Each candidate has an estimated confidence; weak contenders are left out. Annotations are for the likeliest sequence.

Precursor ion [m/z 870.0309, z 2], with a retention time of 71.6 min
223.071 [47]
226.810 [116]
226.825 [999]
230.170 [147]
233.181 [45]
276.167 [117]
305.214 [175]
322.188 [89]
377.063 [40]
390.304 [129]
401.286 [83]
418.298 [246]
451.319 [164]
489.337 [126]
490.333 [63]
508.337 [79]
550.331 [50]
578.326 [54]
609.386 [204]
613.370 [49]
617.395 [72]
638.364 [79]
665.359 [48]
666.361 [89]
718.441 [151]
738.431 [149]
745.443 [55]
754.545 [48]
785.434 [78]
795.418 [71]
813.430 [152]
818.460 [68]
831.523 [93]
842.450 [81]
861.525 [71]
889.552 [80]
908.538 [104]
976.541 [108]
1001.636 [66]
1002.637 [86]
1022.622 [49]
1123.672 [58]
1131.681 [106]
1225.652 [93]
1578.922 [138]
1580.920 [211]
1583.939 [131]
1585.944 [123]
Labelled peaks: 451.319 y1, 609.386 y3, 738.431 y4, 908.538 y6, 418.298 b1, 489.337 b2, 617.395 b3, 718.441 b4, 831.523 b5, 1001.636 b7, 390.304 a1, 861.525 precursor-NH3++, 305.214 intact tag
Peptide call: [+304.2071]-LAQTLGIEGTK[+304.2071], 0.99
Mass error: -0.8 ppm | Explained intensity: 31% | Source protein: arsenite-transporting ATPase (Bd3762, Q6MH03) | Neutral mass: 1738.047 Da

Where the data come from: Organism(s): Bdellovibrio bacteriovorus HD100. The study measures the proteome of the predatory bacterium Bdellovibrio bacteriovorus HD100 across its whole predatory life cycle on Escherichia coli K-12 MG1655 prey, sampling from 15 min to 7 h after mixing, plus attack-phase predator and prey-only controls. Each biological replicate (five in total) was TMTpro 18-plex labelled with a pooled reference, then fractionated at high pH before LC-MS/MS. Recorded for this sample: strain: HD100 and K-12 MG1655; material: cell pellet; genotype: wild type; medium: Ca/HEPES buffer. Protease for the digest: trypsin. Acquired on Orbitrap Fusion Lumos.